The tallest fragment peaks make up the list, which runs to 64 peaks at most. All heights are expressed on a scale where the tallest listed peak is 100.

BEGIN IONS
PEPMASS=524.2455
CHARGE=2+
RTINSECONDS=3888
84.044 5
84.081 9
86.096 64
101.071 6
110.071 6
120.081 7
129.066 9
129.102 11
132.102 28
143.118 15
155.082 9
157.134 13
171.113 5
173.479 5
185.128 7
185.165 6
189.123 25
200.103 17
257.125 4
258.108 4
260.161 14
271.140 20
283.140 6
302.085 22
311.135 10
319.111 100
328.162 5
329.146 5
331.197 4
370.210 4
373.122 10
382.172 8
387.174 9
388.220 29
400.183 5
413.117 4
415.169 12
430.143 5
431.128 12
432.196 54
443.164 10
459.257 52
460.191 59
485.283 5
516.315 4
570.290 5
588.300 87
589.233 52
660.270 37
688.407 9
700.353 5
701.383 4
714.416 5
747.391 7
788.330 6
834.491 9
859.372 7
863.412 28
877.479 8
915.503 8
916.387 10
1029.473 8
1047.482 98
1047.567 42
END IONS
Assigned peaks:
m/z 1047.482: precursor
m/z 588.300: y6
m/z 86.096: imm(L/I)
m/z 460.191: b4
m/z 459.257: y5
m/z 589.233: b5
m/z 132.102: y1
m/z 189.123: y2
m/z 271.140: internal-QAA
m/z 200.103: internal-AAG
m/z 260.161: y3
m/z 916.387: b9
m/z 443.164: b4-NH3
m/z 311.135: internal-EQA-H2O
m/z 859.372: b8
m/z 788.330: b7
m/z 101.071: a1
m/z 329.146: internal-EQA
m/z 400.183: internal-EQAA
m/z 570.290: y6-H2O
m/z 84.044: imm(E-H2O)
m/z 328.162: internal-QAAG
m/z 171.113: y2-H2O
m/z 331.197: y4
Rank 1: QM[+15.9949]PSEQAAGL
Conf.: 0.98
Calculated mass: 1046.4703 Da | Error: +5.9 ppm | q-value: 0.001 | Organism: Homo sapiens | Observed mass: 1046.476 Da | Stretches of unproven order: Q1-S4

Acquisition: The sample derives from Homo sapiens. Recorded for this sample: run type: fraction series; strain: SK-N-MC expressing HLA-A*02:01; material: cells; health: Ewing sarcoma; treatment: untreated; extract: HLA class I peptides (bb7.2 immunoprecipitation); fraction: 2. These peptides were analyzed without prior protease digestion. Instrument | Orbitrap Fusion.